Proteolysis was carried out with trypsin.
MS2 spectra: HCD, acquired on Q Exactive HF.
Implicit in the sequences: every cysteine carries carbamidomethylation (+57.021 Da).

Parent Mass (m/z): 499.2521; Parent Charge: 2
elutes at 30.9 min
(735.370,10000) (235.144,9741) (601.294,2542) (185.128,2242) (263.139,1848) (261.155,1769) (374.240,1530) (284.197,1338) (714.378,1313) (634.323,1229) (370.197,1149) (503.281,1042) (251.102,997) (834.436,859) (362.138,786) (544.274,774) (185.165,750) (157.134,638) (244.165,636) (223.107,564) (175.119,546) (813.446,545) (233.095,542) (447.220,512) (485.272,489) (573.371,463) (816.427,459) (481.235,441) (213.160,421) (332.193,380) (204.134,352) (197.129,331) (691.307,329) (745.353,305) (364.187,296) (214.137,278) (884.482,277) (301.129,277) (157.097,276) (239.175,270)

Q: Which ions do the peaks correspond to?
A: y2 = 204.134 | y3 = 261.155 | y4 = 374.240 | y5 = 503.281 | y6 = 634.323 | y7 = 735.370 | y8 = 834.436 | b2 = 263.139 | b3 = 364.187 | y5-H2O = 485.272 | y8-H2O = 816.427 | a2 = 235.144 | TM internal = 233.095 | TME internal = 362.138

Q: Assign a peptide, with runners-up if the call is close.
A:
- YVTMELGGK - highly likely, 90%

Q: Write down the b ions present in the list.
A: b2 and b3.

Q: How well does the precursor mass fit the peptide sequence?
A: Calc. m/z 499.2548, error -5.4 ppm.

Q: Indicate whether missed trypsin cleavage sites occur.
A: Count: 0.

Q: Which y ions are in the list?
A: y2, y3, y4, y5, y6, y7 and y8.